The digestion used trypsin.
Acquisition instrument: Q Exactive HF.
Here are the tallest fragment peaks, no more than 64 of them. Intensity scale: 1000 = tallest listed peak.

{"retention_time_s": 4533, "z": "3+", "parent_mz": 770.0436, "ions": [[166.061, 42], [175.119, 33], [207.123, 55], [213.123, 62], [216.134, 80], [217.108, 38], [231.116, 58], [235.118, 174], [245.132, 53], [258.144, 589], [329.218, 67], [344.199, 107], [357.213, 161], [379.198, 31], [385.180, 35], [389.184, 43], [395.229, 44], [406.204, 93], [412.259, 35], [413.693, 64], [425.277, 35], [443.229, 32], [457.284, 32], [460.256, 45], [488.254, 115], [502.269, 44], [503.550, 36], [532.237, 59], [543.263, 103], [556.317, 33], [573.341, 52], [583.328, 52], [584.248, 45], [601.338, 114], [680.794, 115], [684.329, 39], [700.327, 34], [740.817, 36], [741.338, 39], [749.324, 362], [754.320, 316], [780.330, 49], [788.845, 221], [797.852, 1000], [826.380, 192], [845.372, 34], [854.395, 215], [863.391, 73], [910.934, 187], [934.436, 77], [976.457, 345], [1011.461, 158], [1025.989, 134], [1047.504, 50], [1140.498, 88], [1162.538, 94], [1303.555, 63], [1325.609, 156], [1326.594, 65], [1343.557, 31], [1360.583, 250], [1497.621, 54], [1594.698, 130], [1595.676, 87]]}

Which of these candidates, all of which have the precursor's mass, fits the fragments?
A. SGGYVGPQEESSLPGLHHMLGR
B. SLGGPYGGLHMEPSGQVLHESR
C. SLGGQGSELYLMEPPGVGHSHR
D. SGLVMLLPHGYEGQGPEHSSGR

Option D.

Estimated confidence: very strong, 99%
Annotated peaks: y1 (175.12) | internal-PH-28 (207.12) | internal-VM (231.12) | internal-PH (235.12) | internal-ML (245.13) | b3 (258.14) | a4 (329.22) | internal-LVM (344.20) | b4 (357.21) | y7^2+ (385.18) | y4 (406.20) | y8^2+ (413.69) | internal-LVML (457.28) | a5 (460.26) | b5 (488.25) | y5 (543.26) | a6 (573.34) | b6-18 (583.33) | internal-PHGYE (584.25) | b6 (601.34) | y13^2+ (680.79) | y19^3+ (684.33) | y14-17^2+ (740.82) | y14^2+ (749.32) | y15-18^2+ (788.85) | y15^2+ (797.85) | y8 (826.38) | y16^2+ (854.40) | y17^2+ (910.93) | y18^2+ (976.46) | y10 (1011.46) | y19^2+ (1025.99) | y11 (1140.50) | y12 (1303.56) | y13-17 (1343.56) | y13 (1360.58) | y15 (1594.70)
Probably mixed in: SKYDLAYYTSMAK [z=2] - b2 (216.13) | b3 (379.20) | y6 (700.33) | y7 (863.39) | y8 (934.44) | y10 (1162.54) | y11 (1325.61)